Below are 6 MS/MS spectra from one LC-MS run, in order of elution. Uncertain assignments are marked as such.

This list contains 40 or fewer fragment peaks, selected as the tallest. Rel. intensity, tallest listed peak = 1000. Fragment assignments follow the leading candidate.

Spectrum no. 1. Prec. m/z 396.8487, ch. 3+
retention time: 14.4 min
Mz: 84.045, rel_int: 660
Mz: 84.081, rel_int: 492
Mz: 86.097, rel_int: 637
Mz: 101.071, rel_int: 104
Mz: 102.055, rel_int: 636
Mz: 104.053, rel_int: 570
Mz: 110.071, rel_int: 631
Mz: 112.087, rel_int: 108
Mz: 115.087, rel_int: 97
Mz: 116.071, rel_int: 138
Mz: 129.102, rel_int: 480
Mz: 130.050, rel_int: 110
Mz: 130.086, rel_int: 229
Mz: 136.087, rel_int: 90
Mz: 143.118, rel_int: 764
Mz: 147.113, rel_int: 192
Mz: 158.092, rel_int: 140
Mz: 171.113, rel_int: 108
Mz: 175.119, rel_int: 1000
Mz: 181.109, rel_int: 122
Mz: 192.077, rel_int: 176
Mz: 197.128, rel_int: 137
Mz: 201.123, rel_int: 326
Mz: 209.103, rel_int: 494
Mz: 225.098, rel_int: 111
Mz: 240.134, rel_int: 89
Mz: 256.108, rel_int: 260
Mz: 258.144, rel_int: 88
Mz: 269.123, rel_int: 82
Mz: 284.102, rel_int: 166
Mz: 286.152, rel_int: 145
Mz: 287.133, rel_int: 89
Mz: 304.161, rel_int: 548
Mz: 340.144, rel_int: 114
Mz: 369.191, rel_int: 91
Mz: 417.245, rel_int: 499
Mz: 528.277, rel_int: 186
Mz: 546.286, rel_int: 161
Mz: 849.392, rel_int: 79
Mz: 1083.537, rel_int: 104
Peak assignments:
84.045 imm E-H2O
86.097 imm L/I
102.055 imm E
104.053 imm M
110.071 imm H
112.087 imm R-NH3
158.092 y1-NH3
175.119 y1
181.109 int(AH-CO)
209.103 int(AH)
225.098 int(HS)
286.152 y2-H2O
287.133 y2-NH3
304.161 y2
340.144 b3
417.245 y3
528.277 y4-H2O
546.286 y4
849.392 y7
ID: MAHSSEELER (near certain)

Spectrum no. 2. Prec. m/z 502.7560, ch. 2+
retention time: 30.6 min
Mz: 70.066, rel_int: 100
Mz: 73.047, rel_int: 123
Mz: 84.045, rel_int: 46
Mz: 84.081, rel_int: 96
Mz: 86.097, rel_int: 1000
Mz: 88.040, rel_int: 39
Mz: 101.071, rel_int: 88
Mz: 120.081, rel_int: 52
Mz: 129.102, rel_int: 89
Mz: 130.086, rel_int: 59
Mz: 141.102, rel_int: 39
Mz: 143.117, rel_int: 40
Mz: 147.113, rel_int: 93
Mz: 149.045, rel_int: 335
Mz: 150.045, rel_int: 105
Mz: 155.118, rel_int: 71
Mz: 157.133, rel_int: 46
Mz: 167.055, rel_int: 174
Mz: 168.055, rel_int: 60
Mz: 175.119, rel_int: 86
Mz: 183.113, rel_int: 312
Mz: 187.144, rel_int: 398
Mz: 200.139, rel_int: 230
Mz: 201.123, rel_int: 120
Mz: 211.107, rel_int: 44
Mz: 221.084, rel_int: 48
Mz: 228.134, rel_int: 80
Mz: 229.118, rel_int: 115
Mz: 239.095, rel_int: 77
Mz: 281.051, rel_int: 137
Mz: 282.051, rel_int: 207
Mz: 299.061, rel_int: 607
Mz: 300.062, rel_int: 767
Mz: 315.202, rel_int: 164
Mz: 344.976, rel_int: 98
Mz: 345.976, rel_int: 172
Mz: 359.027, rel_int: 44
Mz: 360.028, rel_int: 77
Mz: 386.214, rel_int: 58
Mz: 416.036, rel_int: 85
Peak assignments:
70.066 imm P
84.045 imm E-H2O
84.081 imm K-NH3
86.097 imm L/I
88.040 imm D
120.081 imm F
129.102 y1-H2O
130.086 y1-NH3
147.113 y1
200.139 y2-H2O
201.123 a2
211.107 b2-H2O
229.118 b2
315.202 y3
ID: LDANEFPAK (very likely)

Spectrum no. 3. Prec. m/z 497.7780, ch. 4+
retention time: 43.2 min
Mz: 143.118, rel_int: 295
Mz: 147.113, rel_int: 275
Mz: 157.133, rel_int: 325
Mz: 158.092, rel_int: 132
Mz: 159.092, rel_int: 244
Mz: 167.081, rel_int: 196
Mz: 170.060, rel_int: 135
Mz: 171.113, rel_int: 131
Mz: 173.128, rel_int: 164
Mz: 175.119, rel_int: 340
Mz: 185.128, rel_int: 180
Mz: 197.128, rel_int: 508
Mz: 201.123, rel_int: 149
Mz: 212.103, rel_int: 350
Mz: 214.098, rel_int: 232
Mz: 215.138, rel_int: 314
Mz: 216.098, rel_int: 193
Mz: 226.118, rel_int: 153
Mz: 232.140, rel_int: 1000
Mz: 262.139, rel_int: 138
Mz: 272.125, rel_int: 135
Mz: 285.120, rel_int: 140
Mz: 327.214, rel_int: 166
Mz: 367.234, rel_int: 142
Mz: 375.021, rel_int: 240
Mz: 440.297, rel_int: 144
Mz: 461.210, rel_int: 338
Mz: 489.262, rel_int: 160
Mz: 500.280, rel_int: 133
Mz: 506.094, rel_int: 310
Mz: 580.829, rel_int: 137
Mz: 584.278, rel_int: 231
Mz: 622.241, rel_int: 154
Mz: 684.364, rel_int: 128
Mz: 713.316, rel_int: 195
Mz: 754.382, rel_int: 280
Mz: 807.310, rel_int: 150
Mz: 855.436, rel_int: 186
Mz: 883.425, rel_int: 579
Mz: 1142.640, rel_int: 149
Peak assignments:
147.113 y1
215.138 a2
262.139 y2
580.829 y10++
1142.640 y10-H2O
ID: ELAVTNSIALTEDKKIDK (toss-up)

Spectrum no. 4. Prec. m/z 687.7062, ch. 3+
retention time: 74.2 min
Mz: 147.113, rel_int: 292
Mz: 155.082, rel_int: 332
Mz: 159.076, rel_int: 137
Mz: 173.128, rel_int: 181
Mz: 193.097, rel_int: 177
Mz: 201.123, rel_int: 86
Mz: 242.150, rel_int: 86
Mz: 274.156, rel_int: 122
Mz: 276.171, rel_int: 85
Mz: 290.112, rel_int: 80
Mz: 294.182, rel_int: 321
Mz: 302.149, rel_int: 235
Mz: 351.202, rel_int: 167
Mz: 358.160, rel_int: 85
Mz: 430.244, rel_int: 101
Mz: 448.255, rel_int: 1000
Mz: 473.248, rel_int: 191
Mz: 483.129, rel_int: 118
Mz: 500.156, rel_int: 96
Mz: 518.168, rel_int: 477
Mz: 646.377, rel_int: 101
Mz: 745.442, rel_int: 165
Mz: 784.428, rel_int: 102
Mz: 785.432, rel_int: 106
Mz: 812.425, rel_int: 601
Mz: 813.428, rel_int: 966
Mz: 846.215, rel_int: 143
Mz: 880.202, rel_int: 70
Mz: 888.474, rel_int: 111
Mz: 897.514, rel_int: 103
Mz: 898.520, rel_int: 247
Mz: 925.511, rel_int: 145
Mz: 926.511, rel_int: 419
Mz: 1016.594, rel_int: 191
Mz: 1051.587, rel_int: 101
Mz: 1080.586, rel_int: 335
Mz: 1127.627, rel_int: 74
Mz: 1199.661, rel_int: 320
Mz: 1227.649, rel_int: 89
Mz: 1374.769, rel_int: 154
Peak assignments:
147.113 y1
159.076 b2
646.377 y5
745.442 y6
1016.594 y9
1127.627 y10-NH3
ID: TGTSEQLSLQGTIVEELKK (very likely)

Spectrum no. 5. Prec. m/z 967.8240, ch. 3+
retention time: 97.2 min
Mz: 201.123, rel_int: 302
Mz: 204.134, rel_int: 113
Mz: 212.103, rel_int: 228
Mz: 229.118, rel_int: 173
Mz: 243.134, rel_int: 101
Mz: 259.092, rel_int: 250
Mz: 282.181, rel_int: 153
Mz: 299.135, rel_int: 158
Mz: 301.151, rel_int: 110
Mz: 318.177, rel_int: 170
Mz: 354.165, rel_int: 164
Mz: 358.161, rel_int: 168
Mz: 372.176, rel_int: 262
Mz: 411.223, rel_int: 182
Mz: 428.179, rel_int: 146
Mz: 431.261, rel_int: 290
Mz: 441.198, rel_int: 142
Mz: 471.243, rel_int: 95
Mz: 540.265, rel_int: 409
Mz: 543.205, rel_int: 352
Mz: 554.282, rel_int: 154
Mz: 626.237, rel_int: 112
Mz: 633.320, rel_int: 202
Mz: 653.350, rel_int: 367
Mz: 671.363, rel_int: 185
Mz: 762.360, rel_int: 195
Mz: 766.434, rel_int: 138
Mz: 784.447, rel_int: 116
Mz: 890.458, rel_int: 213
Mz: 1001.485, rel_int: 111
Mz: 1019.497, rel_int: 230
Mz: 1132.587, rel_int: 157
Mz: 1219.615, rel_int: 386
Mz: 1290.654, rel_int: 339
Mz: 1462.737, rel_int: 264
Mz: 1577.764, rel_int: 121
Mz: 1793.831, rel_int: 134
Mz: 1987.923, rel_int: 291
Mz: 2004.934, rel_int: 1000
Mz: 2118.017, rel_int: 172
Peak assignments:
201.123 b2
204.134 y2
212.103 int(PN)
229.118 int(VE)
243.134 int(EL)
259.092 int(EE)
282.181 b3-H2O
299.135 int(PNS)
301.151 y3-NH3
318.177 y3
354.165 int(EEL-H2O)
358.161 int(VEE)
372.176 int(EEL)
411.223 b4-H2O
428.179 int(PNSE)
431.261 y4
471.243 int(LVEE)
540.265 b5-H2O
543.205 int(PNSED)
633.320 y6
653.350 b6-H2O
671.363 b6
762.360 y7
766.434 b7-H2O
784.447 b7
890.458 y8
1001.485 y9-H2O
1019.497 y9
1132.587 y10
1219.615 y11
1290.654 y12
1462.737 y14
1577.764 y15
1793.831 y17
1987.923 y19-NH3
2004.934 y19
2118.017 y20
ID: SLVEELLIPNSEDTAASIEKESDLNGK (near certain)

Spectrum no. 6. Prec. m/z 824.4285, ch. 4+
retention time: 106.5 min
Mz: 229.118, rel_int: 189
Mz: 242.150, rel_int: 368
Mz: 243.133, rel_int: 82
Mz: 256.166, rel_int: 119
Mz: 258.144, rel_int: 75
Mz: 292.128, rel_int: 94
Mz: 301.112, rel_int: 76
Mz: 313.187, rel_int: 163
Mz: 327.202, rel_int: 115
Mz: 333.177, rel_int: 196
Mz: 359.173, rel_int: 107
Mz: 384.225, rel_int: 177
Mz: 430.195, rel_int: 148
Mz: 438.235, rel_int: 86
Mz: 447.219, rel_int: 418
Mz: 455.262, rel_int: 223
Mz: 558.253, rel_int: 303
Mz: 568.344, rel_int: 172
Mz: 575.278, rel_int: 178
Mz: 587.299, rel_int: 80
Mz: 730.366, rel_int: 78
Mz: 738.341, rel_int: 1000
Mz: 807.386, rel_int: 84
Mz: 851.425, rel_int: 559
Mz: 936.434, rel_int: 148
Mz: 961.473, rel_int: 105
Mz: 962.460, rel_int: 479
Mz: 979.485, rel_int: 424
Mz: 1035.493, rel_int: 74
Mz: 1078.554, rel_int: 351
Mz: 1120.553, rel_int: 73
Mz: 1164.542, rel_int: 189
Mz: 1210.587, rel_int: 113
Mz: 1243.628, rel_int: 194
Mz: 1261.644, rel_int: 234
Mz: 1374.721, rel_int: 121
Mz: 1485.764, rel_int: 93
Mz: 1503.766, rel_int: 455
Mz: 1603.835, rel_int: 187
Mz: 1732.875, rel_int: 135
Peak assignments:
229.118 int(EV)
242.150 int(IQ)
243.133 int(LE)
256.166 b3
258.144 y2-H2O
292.128 int(YQ)
301.112 int(NGE)
313.187 int(AIQ)
333.177 y3
359.173 int(QMV)
384.225 b4
430.195 y4-NH3
438.235 b5-NH3
447.219 y4
455.262 b5
558.253 y5-NH3
568.344 b6
575.278 y5
738.341 y6
851.425 y7
961.473 y8-H2O
962.460 y8-NH3
979.485 y8
1078.554 y9
1243.628 b12-H2O
1261.644 b12
1374.721 b13
1485.764 b14-H2O
1503.766 b14
ID: AAIQALGYEKDTLEVEIIQMVQLYQNGEK (near certain)

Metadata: Sample organism: Priestia megaterium NBRC 15308 = ATCC 14581. Proteomic analysis of Priestia megaterium cells on a Q Exactive mass spectrometer. The sample: strain: NBRC 15308 (ATCC 14581). The enzyme used for digestion was trypsin. The instrument was Q Exactive.